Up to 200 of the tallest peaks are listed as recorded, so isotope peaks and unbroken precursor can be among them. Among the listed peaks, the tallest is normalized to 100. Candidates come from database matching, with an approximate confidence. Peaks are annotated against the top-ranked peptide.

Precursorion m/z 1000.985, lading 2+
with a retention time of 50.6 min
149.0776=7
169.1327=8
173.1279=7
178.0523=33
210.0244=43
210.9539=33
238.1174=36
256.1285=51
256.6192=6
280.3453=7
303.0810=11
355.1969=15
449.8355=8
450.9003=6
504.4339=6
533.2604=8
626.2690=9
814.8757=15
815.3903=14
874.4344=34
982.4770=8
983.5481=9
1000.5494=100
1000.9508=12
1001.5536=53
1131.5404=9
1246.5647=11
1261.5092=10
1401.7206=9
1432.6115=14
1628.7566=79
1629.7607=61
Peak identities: 1628.76 is y14 | 1629.76 is y14 isotope | 256.13 is b3-H2O | 874.43 is y7 | 814.88 is y14++ | 355.20 is b4-H2O | 1432.61 is y12 | 1246.56 is y10 | 1131.54 is y9 | 626.27 is int PVGEDQ | 533.26 is y4
Proposed sequence: ATTVPVGEDQEPMIEQTR, probability 90%
Formula: C83H137N23O32S | Matched intensity: 42% | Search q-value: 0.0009 | Neutral mass: 1999.955 Da | Residues whose order the peaks leave open: A1-V4, P5-V6, G7-E8, Q10-E11, P12-I14, E15-R18

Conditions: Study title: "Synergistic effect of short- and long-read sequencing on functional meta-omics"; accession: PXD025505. Recorded for this sample: organism: human gut metagenome; material: feces; clinical group: healthy; extract: protein fraction from sequential DNA/RNA/protein extraction, in-gel tryptic digest. The protease here was trypsin. Spectra from Q Exactive HF.